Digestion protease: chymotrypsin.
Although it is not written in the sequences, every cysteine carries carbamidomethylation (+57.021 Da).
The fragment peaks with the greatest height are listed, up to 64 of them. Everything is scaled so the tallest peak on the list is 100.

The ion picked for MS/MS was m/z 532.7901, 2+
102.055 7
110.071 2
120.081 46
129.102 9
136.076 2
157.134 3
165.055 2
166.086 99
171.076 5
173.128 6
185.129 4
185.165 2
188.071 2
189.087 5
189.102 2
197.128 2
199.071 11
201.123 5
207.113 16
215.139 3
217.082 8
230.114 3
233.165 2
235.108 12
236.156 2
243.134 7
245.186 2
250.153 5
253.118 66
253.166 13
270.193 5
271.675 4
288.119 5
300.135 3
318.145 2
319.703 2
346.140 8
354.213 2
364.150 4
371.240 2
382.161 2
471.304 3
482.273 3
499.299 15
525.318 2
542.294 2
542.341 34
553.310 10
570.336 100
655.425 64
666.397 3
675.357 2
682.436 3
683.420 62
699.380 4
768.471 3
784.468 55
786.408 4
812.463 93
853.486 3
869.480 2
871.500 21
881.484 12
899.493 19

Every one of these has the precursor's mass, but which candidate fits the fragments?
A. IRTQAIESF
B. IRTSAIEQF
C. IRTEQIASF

A. Matched b and y ions per candidate: 11 for A, 4 for B and 6 for C.

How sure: 0.99
Assignments: E immonium (102.055); F immonium (120.081); int AI-CO (157.134); y1 (166.086); int AI (185.129); int ES-CO (189.087); int ES-H2O (199.071); int IE-CO (215.139); int ES (217.082); int TQ (230.114); y2-H2O (235.108); int IE (243.134); b4^2 (250.153); y2 (253.118); b2-NH3 (253.166); b2 (270.193); b3-NH3 (354.213); y3-H2O (364.150); b3 (371.240); y3 (382.161); a4 (471.304); b4-NH3 (482.273); b4 (499.299); a5 (542.341); b5-NH3 (553.310); b5 (570.336); a6 (655.425); b6-NH3 (666.397); b6 (683.420); a7 (784.468); b7 (812.463); a8 (871.500); b8-H2O (881.484); b8 (899.493)